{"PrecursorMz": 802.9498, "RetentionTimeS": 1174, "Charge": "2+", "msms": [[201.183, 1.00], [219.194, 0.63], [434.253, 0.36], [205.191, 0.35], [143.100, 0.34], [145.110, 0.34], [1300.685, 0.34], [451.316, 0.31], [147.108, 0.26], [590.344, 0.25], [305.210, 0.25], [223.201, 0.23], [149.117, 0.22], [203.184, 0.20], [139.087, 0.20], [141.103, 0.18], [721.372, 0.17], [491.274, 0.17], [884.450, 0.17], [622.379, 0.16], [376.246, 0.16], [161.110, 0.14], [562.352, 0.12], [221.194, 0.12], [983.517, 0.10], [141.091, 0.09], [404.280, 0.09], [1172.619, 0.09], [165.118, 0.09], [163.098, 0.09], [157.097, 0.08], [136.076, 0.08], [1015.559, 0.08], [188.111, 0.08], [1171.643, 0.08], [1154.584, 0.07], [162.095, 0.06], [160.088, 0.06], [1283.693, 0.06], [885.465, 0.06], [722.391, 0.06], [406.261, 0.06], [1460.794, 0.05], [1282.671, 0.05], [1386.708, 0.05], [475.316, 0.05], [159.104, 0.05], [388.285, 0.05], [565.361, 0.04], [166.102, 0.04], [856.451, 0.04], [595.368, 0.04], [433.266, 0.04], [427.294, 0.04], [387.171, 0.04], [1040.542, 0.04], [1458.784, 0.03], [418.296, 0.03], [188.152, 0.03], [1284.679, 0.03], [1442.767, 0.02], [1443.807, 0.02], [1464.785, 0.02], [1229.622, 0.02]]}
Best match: (itraq8)-EGVMYVGNK(itraq8) 90% or (itraq8)-EGVM(ox)FVGNK(itraq8) 5%
The evidence is split between these peptides.
Precursor mass error: -0.2 ppm
Neutral mass: 1603.885 Da
Interpreted peaks, taking the likeliest candidate: b_1 (434.253) | y_1 (451.316) | b_3 (590.344) | whole tag (305.210) | b_4 (721.372) | b_2 (491.274) | b_5 (884.450) | y_3 (622.379) | a_3 (562.352) | b_6 (983.517) | imm(Y) (136.076) | y_6 (1015.559) | y_8 (1171.643) | b_8 (1154.584) | a_1 (406.261) | y_2 (565.361) | a_5 (856.451) | b_7 (1040.542)

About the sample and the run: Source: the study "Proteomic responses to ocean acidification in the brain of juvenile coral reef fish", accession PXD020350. Taxonomy: Acanthochromis polyacanthus. Sample conditions: material: whole brain; time: juvenile, 5 weeks old; extract: protein, tryptic peptides, SCX fractionated; mixed channels: control and elevated CO2 (short-term, long-term, inter-generational) for sensitive and tolerant parental phenotypes. The protease here was trypsin. What were the spectra measured on? Q Exactive HF.